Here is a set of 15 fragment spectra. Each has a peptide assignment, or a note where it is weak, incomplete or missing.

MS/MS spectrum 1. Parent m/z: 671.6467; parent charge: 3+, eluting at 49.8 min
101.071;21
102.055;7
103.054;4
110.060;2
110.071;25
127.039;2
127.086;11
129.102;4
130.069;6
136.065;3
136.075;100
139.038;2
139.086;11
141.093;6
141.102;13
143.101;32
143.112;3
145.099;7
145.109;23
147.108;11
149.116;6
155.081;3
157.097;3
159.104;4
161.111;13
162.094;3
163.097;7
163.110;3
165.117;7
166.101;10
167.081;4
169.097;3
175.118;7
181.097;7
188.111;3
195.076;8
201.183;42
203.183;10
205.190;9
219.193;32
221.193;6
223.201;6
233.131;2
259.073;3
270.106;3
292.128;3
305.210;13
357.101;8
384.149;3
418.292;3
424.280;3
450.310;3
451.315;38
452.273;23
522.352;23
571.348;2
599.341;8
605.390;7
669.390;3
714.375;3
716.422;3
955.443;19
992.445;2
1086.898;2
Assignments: Y immonium (136.075), y(1) (451.315), b(1) (452.273), y(2) (522.352), Q immonium (101.071), b(6)-H3PO4 (955.443), cleaved tag (305.210), b(2) (599.341), y(3)-CH4SO (605.390), y(3) (669.390), b(3) (714.375), a(1) (424.280), a(2) (571.348)
Peptide: [+304.2054]-FFDS[+79.9663]GDYQM[+15.9949]AK[+304.2054] (high)
Formula: C73[13C]14H130N19[15N]2O29PS | Bond coverage: 6 of 10 | Protein: Endosulfine, isoform A (endos, Q9VUB8) | Location: 65-75

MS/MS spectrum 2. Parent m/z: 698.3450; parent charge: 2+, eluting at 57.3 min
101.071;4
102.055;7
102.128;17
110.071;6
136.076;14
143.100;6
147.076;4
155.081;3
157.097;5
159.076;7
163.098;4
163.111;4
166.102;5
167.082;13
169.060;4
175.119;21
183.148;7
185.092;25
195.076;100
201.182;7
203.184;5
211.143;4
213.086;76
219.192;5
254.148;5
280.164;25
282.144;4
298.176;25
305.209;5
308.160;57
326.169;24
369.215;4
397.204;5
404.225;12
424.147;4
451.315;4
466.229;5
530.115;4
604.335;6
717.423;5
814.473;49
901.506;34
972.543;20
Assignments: b(2)-H3PO4 (213.086), y(8) (814.473), y(9) (901.506), int SPL (298.176), int SPL-H2O (280.164), b(3)-H3PO4 (326.169), y(1) (175.119), y(10) (972.543), y(4) (404.225), y(6) (604.335), b(4)-H3PO4 (397.204), y(7) (717.423), b(3) (424.147)
Peptide: [+42.0106]-S[+79.9663]TLASPLSIAGTR (medium); or [+42.0106]-ST[+79.9663]LASPLSIAGTR (very low)
Localization is not certain.
Protein: T-complex protein 1 subunit alpha (CCT1, P12613) | Location: 2-14

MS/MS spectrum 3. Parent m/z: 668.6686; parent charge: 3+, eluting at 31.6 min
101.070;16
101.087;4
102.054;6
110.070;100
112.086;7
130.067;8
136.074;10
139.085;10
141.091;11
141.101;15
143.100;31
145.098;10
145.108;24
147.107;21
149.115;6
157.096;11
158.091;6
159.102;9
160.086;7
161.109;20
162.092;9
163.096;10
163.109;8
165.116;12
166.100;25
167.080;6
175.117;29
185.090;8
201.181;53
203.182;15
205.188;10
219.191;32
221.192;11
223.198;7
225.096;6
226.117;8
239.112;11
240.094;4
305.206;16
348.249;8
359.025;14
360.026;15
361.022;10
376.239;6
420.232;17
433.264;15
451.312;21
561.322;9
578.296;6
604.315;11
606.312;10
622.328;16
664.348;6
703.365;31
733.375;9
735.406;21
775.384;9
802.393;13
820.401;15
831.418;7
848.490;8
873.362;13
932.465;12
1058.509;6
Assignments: H immonium (110.070), y(1) (175.117), b(4) (735.406), b(1) (420.232), cleaved tag (305.206), b(3) (622.328), y(8)-H3PO4 (820.401), b(3)-H2O (604.315), y(7)-H3PO4 (733.375), b(5) (848.490), R-NH3 immonium (112.086), y(6) (664.348), y(10)-H3PO4 (1058.509), y(1)-NH3 (158.091)
Peptide: [+304.2054]-DTTLITHSS[+79.9663]TTSVTR (medium); or [+304.2054]-DTTLITHS[+79.9663]STTSVTR (very low)
Localization is not certain.

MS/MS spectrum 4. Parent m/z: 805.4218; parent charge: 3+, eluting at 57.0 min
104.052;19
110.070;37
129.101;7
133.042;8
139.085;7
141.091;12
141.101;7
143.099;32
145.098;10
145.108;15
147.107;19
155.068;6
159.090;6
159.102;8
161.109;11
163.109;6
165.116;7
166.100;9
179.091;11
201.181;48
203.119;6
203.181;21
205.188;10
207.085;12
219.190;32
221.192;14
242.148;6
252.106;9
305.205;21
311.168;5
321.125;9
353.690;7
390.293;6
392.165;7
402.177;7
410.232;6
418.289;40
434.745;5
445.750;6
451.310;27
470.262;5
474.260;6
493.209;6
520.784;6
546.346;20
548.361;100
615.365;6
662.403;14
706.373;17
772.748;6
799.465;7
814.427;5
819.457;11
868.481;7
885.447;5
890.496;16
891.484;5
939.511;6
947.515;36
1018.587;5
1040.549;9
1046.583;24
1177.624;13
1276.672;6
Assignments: y(2) (548.361), b(1) (418.289), H immonium (110.070), b(6) (947.515), y(1) (451.310), b(7) (1046.583), cleaved tag (305.205), b(2) (546.346), M immonium (104.052), b(3) (706.373), b(5) (890.496), y(3) (662.403), b(8) (1177.624), b(4) (819.457), int HN (252.106), y(7)-H3PO4 (1040.549), C(cam) immonium (133.042), y(5)-H3PO4 (868.481), int QC[+57.0215]L (402.177), y(4) (799.465), parent-H3PO4^3 (772.748), int LAG (242.148), y(6)-H3PO4 (939.511), b(9) (1276.672), a(1) (390.293), y(7)-H3PO4^2 (520.784), y(5)-H3PO4^2 (434.745), a(7) (1018.587), y(6)-H3PO4^2 (470.262)
Peptide: [+304.2054]-LQC[+57.0215]LAGVMVTAS[+79.9663]HNPK[+304.2054] (high)
Formula: C87[13C]14H173N28[15N]2O31PS2 | Bond coverage: 13 of 15 | Protein: AT28824p (Pgm2a, Q86NU8) | Location: 178-193

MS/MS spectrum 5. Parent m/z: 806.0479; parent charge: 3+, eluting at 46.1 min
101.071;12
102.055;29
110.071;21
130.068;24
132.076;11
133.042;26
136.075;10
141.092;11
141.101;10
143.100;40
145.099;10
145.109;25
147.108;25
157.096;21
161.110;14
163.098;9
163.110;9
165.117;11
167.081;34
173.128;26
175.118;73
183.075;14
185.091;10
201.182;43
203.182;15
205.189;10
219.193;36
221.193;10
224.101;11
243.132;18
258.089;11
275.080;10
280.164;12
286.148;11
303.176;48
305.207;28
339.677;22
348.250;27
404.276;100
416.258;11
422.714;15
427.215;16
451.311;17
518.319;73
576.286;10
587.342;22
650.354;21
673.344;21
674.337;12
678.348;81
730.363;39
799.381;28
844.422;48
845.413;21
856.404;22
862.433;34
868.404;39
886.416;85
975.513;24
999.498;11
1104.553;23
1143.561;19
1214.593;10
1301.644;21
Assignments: b(1) (404.276), y(8)-H3PO4 (886.416), b(3) (678.348), b(2) (518.319), y(1) (175.118), b(5)-H2O (844.422), y(2) (303.176), y(6) (730.363), int PS-H2O (167.081), b(5) (862.433), E immonium (102.055), cleaved tag (305.207), y(7)-H3PO4 (799.381), C(cam) immonium (133.042), b(6) (975.513), b(7) (1104.553), b(5)-NH3 (845.413), y(5) (673.344), a(3) (650.354), int PS-CO (157.096), b(10)-H2O (1301.644), y(11)-H3PO4 (1143.561), int LE (243.132), int PSLE (427.215), Q immonium (101.071), y(9)-H3PO4 (999.498), y(3) (416.258), int C[+57.0215]P (258.089), y(2)-NH3 (286.148), b(9)-H2O (1214.593), int PS (185.091), int NC[+57.0215] (275.080), y(4) (576.286)
Peptide: [+304.2054]-VNC[+57.0215]PSLEAGSISS[+79.9663]GPC[+57.0215]IQR (fairly high); or [+304.2054]-VNC[+57.0215]PSLEAGSIS[+79.9663]SGPC[+57.0215]IQR (very low)
Localization is not certain.
Formula: C89[13C]7H163N29[15N]O36PS2 | Bond coverage: 12 of 18 | Protein: AT22273p (BcDNA:AT22273, Q7JYP8) | Location: 121-139

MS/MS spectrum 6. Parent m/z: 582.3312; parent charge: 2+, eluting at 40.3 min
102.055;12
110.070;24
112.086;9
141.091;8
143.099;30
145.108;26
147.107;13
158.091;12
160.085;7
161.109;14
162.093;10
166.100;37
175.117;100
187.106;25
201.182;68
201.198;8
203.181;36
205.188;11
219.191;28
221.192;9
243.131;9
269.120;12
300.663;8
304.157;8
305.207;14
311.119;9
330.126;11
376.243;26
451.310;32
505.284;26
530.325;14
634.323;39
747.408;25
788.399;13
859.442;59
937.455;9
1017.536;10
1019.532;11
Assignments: y(1) (175.117), b(3) (634.323), b(2) (505.284), b(1) (376.243), b(4) (747.408), y(4) (530.325), cleaved tag (305.207), y(6) (788.399), y(1)-NH3 (158.091), E immonium (102.055), R-NH3 immonium (112.086), y(2) (304.157)
Peptide: [+304.2054]-AEEILER (low); or [+304.2054]-AEELIER (low)
The I/L forms fit the peaks equally well.

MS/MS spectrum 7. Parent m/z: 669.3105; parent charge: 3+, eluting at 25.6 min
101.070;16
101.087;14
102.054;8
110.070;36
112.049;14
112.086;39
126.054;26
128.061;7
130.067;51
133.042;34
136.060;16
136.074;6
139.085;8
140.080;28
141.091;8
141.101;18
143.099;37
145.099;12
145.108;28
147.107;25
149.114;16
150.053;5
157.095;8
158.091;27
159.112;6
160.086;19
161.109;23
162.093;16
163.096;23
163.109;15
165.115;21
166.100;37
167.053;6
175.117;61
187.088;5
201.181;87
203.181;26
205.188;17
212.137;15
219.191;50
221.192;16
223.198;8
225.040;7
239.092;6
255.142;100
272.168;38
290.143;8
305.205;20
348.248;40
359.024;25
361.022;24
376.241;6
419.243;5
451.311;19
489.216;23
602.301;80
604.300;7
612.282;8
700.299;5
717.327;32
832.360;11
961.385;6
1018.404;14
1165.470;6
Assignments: y(2)-NH3 (255.142), y(5) (602.301), y(1) (175.117), R-NH3 immonium (112.086), y(2) (272.168), C(cam) immonium (133.042), y(6) (717.327), y(1)-NH3 (158.091), y(4) (489.216), y(9) (1018.404), y(7) (832.360), E immonium (102.054), y(10) (1165.470), y(8) (961.385), y(6)-NH3 (700.299)
Peptide: [+304.2054]-RRGS[+79.9663]FGEDDLGC[+57.0215]PR (fairly high)
Formula: C72[13C]7H129N27[15N]O29PS | Bond coverage: 9 of 13 | Protein: Uncharacterized protein (Dmel\CG2871, Q9W4G9)

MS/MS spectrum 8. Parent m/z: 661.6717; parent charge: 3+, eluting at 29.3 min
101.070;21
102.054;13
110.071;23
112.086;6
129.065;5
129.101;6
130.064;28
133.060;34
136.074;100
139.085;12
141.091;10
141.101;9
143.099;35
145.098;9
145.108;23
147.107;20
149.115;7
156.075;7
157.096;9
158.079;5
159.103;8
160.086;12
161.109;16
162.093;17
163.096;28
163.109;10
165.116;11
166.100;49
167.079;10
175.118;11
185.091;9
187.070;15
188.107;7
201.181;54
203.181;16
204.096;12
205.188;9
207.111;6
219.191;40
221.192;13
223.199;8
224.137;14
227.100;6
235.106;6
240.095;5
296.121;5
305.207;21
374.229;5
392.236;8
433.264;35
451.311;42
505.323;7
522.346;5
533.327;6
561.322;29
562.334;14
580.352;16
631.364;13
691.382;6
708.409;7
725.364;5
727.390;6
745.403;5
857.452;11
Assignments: Y immonium (136.074), y(1) (451.311), b(1) (433.264), b(2) (561.322), Q immonium (101.070), cleaved tag (305.207), y(2) (580.352), E immonium (102.054), y(3) (708.409), y(3)-NH3 (691.382), b(4)-H2O (727.390), a(2) (533.327), b(4) (745.403)
Peptide: [+304.2054]-QQPSY[+79.9663]SSLQEK[+304.2054] (low); or [+304.2054]-QQPSYS[+79.9663]SLQEK[+304.2054] (very low); or [+304.2054]-QQPSYSS[+79.9663]LQEK[+304.2054] (very low)
Localization is not certain.
Protein: LIM and SH3 domain protein Lasp (Lasp, Q8I7C3) | Location: 580-590

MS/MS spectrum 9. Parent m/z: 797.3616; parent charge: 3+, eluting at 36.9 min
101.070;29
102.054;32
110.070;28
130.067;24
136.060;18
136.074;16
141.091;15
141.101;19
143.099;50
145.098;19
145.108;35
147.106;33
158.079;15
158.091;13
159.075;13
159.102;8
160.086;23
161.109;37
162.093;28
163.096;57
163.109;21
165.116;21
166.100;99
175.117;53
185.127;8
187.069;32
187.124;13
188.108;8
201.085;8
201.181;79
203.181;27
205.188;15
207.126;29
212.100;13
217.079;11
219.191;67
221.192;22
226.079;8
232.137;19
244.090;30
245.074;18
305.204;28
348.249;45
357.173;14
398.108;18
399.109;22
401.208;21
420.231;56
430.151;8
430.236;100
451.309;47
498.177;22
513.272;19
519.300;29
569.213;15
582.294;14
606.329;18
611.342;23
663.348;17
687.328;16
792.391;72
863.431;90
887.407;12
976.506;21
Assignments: y(4) (430.236), b(6) (863.431), b(5) (792.391), b(1) (420.231), y(1) (175.117), E immonium (102.054), b(2) (519.300), Q immonium (101.070), b(7) (976.506), y(2) (232.137), y(5)-H3PO4 (513.272), b(3) (606.329), b(4) (663.348), y(7)-H3PO4 (687.328), int LQD (357.173), y(1)-NH3 (158.091), y(9)-H3PO4 (887.407), int QDAD (430.151)
Peptide: [+304.2054]-DVSGEALQDADEASST[+79.9663]PTGR (fairly high)
Formula: C86[13C]7H153N27[15N]O43P | Bond coverage: 10 of 19 | Protein: Cytokine-like nuclear factor N-PAC (Ndf, Q8T079) | Location: 241-260

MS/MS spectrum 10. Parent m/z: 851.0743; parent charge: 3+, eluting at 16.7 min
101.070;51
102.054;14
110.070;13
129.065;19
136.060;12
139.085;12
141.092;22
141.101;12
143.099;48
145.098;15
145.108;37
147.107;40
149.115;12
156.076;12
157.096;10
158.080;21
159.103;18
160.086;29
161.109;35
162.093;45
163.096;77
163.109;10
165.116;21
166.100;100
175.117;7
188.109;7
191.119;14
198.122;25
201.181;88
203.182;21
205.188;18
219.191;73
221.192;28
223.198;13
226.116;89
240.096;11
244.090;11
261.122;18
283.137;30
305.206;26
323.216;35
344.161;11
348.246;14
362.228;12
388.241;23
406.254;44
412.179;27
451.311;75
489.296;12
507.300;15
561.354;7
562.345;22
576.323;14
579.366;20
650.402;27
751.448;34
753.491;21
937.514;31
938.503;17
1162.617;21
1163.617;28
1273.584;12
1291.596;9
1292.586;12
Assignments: y(1) (451.311), Q immonium (101.070), b(1) (406.254), y(4) (751.448), y(6) (937.514), y(8) isotope (1163.617), y(3) (650.402), cleaved tag (305.206), y(2)-NH3 (562.345), y(8) (1162.617), y(2) (579.366), b(2) (507.300), b(3)-H3PO4 (576.323), E immonium (102.054), b(2)-H2O (489.296), b(9)-H3PO4 (1291.596), y(2)-H2O (561.354)
Peptide: [+304.2054]-TTS[+79.9663]QTDNEQPQGETAQK[+304.2054] (medium); or [+304.2054]-TTSQT[+79.9663]DNEQPQGETAQK[+304.2054] (very low)
Localization is not certain.
Protein: LD30155p (lost, Q9VN21) | Location: 312-328

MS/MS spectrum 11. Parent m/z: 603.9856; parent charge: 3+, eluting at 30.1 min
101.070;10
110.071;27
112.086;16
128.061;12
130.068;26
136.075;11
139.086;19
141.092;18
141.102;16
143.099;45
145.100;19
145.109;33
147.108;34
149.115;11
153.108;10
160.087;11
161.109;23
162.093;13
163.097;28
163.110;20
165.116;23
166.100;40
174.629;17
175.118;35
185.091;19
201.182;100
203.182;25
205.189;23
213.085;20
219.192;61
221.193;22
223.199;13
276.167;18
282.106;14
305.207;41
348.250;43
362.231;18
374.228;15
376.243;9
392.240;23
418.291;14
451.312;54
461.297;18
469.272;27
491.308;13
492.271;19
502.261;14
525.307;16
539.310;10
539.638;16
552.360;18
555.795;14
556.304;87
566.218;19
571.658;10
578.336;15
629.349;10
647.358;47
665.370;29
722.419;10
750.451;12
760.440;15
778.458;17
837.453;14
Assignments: y(1) (451.312), b(4)-H2O (647.358), cleaved tag (305.207), b(4) (665.370), b(1) (392.240), y(2) (552.360), b(5) (778.458), b(3) (578.336), b(5)-H2O (760.440), y(5)-H3PO4 (837.453), b(2) (491.308)
Peptide: [+304.2054]-SVSSLPDS[+79.9663]TTK[+304.2054] (medium); or [+304.2054]-SVSSLPDST[+79.9663]TK[+304.2054] (very low)
Localization is not certain.
Protein: Maternal protein exuperantia (exu, P28750) | Location: 454-464

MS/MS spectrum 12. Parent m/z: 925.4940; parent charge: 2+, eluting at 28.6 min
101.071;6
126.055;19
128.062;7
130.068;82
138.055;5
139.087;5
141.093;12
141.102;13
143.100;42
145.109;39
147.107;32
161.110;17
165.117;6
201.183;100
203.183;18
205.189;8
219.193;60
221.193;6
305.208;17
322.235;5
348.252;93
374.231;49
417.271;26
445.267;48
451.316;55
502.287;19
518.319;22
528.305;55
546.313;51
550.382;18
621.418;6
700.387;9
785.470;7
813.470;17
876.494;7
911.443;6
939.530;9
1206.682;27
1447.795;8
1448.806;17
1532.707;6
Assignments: y(1) (451.316), b(3)-H3PO4 (546.313), b(2)-H3PO4 (445.267), y(10) (1206.682), y(2) (550.382), b(6)-H3PO4 (813.470), cleaved tag (305.208), b(5)-H3PO4 (700.387), y(7) (939.530), parent-H3PO4^2 (876.494), b(6) (911.443), y(3) (621.418)
Peptide: [+304.2054]-S[+79.9663]ATPGISGSSAVK[+304.2054] (fairly high); or [+304.2054]-SAT[+79.9663]PGISGSSAVK[+304.2054] (very low)
Localization is not certain.
Formula: C62[13C]14H133N20[15N]2O28P | Bond coverage: 5 of 12 | Protein: Lamin-C (LamC, Q03427) | Location: 441-453

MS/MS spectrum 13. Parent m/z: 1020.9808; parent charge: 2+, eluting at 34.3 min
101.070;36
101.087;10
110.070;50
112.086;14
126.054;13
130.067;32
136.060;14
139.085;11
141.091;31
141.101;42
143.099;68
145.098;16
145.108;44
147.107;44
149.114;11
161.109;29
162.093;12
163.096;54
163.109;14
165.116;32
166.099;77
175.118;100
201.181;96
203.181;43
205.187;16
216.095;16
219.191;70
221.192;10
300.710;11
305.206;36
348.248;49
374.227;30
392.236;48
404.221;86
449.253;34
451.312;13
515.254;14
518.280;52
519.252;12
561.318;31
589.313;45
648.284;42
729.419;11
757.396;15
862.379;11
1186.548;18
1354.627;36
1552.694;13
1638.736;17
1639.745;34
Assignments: y(1) (175.118), y(4) (404.221), b(3)-H3PO4 (518.280), b(1) (392.236), b(4)-H3PO4 (589.313), y(6) (648.284), y(13) (1354.627), b(2) (449.253), y(11) (1186.548), b(6)-H3PO4 (757.396), R-NH3 immonium (112.086), y(5) (519.252), y(8) (862.379)
Peptide: [+304.2054]-SGS[+79.9663]APAPNLVDEDSAAR (fairly high); or [+304.2054]-S[+79.9663]GSAPAPNLVDEDSAAR (very low)
Localization is not certain.
Formula: C74[13C]7H134N24[15N]O34P | Bond coverage: 9 of 16

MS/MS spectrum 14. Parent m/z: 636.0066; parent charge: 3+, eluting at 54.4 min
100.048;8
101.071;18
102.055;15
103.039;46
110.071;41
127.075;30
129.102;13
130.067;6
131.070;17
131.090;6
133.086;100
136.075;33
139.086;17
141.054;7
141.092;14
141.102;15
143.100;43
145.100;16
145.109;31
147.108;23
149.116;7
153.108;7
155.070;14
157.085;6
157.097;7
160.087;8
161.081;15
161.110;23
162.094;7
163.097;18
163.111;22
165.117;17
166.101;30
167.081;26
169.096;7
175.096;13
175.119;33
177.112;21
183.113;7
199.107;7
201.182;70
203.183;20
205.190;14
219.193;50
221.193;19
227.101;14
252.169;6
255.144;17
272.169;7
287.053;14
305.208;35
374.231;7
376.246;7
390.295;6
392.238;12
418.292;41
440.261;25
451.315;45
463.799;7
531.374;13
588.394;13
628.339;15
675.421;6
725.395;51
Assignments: y(7) (725.395), b(1) (418.292), cleaved tag (305.208), y(1) (175.119), y(4) (440.261), y(2)-NH3 (255.144), y(6) (628.339), E immonium (102.055), b(3) (588.394), b(2) (531.374), y(2) (272.169), a(1) (390.295), b(4) (675.421)
Peptide: [+304.2054]-LLGSIS[+79.9663]PEPSTPAPR (fairly high)
Formula: C74[13C]7H137N21[15N]O28P | Bond coverage: 9 of 14 | Protein: LD43541p (Phf7, Q9W5W9) | Location: 467-481

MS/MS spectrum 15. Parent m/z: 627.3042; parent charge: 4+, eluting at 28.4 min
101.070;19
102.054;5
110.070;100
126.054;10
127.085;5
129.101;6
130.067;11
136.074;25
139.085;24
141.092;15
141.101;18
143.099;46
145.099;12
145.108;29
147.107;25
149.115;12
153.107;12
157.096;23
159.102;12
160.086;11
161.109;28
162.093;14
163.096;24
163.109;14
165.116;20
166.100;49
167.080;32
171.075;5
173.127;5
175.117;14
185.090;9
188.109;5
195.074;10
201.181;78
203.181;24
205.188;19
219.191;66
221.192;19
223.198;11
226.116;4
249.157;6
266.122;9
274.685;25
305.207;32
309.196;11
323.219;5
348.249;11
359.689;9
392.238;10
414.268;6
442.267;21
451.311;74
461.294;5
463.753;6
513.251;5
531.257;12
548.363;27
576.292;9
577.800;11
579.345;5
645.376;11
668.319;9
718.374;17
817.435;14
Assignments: H immonium (110.070), y(1) (451.311), cleaved tag (305.207), y(2) (548.363), y(2)^2 (274.685), b(1) (442.267), Q immonium (101.070), b(3) (718.374), b(4) (817.435), y(3)-H3PO4^2 (309.196), b(3)^2 (359.689), b(7)-H3PO4^2 (576.292), a(1) (414.268), E immonium (102.054)
Peptide: [+304.2054]-HFEVHQS[+79.9663]PSASTVS[+79.9663]PK[+304.2054] (medium); or [+304.2054]-HFEVHQS[+79.9663]PSAS[+79.9663]TVSPK[+304.2054] (very low)
Localization is not certain.

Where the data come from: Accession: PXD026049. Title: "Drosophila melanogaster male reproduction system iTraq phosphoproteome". Source organism: Drosophila melanogaster. Conditions of this sample: material: male reproductive system (testis, accessory gland, ejaculatory duct, ejaculatory bulb); extract: TiO2 phosphopeptide enrichment; mixed conditions: Wolbachia wMel-infected and uninfected males, 3 replicates each. The peptides result from digestion with trypsin. The instrument was Q Exactive HF, and the fragmentation method was HCD.